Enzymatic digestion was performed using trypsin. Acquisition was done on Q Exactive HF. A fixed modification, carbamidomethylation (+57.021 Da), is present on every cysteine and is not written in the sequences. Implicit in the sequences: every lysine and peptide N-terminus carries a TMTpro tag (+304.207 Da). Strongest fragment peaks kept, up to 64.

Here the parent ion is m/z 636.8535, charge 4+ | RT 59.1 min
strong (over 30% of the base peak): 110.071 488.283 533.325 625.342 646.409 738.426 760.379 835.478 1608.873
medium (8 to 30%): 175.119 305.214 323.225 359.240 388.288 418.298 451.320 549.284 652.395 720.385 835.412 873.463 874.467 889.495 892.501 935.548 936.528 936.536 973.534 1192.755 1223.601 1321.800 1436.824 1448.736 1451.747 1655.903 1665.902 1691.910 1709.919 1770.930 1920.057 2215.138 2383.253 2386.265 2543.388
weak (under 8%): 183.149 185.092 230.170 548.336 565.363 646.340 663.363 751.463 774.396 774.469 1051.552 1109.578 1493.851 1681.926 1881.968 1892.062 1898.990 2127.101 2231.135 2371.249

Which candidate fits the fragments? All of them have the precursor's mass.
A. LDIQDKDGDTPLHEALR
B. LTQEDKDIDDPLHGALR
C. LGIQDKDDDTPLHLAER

Candidate A. b and y ions matched in the spectrum: 24 for A, 4 for B and 13 for C.

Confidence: 0.99
Fragment annotation: 110.07 imm. H; 175.12 y1+; 305.21 tag ion; 359.24 y3+; 418.30 b1+; 488.28 y4+; 533.33 b2+; 548.34 DK internal; 625.34 y5+; 646.41 b3+; 652.40 b6-H2O++; 663.36 DKD internal; 720.39 DKDG internal; 738.43 y6+; 774.47 b4+; 835.48 y7+; 889.50 b5+; 936.53 y8+; 1051.55 y9+; 1223.60 y11+; 1321.80 b6+; 1436.82 b7+; 1493.85 b8+; 1608.87 b9+; 1655.90 y12+; 1681.93 a10+; 1691.91 b10-H2O+; 1709.92 b10+; 1770.93 y13+; 1881.97 y14-NH3+; 1892.06 a12+; 1898.99 y14+; 1920.06 b12+; 2127.10 y16+